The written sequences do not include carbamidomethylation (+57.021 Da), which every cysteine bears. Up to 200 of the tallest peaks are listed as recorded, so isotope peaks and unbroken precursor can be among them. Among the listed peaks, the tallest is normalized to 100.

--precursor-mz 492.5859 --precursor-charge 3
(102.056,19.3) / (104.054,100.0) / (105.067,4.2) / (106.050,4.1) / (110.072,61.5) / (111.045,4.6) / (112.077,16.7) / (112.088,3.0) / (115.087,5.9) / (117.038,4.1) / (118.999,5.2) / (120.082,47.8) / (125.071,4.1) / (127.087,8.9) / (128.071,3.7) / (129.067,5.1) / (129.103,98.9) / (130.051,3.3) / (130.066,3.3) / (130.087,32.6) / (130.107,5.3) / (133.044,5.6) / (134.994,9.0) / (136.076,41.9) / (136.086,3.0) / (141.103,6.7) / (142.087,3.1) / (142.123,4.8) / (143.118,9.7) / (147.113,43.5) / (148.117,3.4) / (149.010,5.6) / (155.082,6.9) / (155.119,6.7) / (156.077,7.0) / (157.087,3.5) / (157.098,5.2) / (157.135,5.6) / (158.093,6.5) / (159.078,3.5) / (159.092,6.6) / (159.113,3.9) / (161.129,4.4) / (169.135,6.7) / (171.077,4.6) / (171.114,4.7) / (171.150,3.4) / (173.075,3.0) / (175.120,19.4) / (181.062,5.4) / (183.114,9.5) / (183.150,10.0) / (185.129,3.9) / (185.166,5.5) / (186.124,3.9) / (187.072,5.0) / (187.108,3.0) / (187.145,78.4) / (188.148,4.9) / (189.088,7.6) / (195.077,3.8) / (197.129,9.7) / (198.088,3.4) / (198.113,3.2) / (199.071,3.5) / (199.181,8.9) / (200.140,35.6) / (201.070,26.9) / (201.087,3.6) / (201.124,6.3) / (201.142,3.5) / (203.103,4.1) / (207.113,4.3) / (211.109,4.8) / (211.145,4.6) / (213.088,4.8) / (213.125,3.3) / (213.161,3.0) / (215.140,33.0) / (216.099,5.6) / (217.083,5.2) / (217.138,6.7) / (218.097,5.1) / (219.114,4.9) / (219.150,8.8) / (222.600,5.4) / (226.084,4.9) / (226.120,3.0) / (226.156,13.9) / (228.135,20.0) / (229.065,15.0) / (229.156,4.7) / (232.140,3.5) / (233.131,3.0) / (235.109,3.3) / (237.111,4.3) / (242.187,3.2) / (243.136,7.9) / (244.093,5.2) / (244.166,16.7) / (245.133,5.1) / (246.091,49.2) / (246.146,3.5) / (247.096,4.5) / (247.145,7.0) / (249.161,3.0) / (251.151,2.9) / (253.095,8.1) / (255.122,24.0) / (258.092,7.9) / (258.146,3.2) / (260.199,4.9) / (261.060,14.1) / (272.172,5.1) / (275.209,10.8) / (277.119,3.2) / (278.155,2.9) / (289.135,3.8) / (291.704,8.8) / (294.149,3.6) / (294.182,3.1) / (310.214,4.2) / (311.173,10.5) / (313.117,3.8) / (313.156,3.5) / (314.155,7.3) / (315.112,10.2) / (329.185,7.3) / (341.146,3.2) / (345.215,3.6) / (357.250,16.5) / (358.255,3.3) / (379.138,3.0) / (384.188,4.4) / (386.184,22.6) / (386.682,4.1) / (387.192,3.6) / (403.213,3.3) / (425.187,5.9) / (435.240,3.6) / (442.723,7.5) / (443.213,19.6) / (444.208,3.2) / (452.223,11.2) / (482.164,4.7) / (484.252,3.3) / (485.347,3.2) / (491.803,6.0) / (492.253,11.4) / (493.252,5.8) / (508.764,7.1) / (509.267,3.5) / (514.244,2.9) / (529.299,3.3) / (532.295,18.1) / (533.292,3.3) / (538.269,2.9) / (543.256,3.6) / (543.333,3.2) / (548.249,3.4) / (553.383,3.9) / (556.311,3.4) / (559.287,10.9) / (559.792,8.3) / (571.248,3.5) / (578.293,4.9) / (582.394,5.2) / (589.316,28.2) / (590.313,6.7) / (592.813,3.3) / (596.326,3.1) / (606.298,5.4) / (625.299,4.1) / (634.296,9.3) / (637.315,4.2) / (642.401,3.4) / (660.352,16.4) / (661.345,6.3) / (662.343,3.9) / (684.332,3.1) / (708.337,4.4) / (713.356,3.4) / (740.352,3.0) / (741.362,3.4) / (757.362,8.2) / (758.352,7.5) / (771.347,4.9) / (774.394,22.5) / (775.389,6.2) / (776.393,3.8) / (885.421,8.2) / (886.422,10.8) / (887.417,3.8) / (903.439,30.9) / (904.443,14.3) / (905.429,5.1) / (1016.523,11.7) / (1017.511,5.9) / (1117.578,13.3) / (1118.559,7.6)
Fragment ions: {"147.113": "y1", "275.209": "y2", "435.240": "y3", "532.295": "y4", "589.316": "y5", "660.352": "y6", "774.394": "y7", "903.439": "y8", "452.223": "y8²⁺", "1016.523": "y9", "508.764": "y9²⁺", "1117.578": "y10", "559.287": "y10²⁺", "246.091": "b2", "129.103": "y1-H2O", "130.087": "y1-NH3", "757.362": "y7-NH3", "885.421": "y8-H2O", "443.213": "y8-H2O²⁺", "229.065": "b2-NH3", "218.097": "a2", "226.120": "internal-AGP", "311.173": "internal-NIT-H2O", "315.112": "internal-GPC", "329.185": "internal-NIT", "386.184": "internal-PCK", "102.056": "imm. E", "104.054": "imm. M", "133.044": "imm. C(cam)", "148.117": "y1+i", "247.096": "b2+i", "509.267": "y9²⁺+i", "559.792": "y10²⁺+i", "904.443": "y8+i"}
ID: MNITIENAGPCKK
How sure: very strong
Theoretical neutral mass: 1474.7272 Da
Mass error: +5.9 ppm
Explained intensity: 36%
Cleavages seen: 11 of 12
Protein match: Trigger factor (tig, Q1PW16)
Location: 1-13
Species: Kuenenia stuttgartiensis
Neutral mass: 1474.736 Da
Order not shown by the fragments: M1-N2

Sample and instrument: The study's record names Candidatus Kuenenia stuttgartensis and Candidatus Brocadia sapporoensis. Experimental condition: material: enrichment culture biomass. Enzymatic digestion was performed using trypsin. The measurements used Q Exactive as the mass spectrometer and HCD for fragmentation.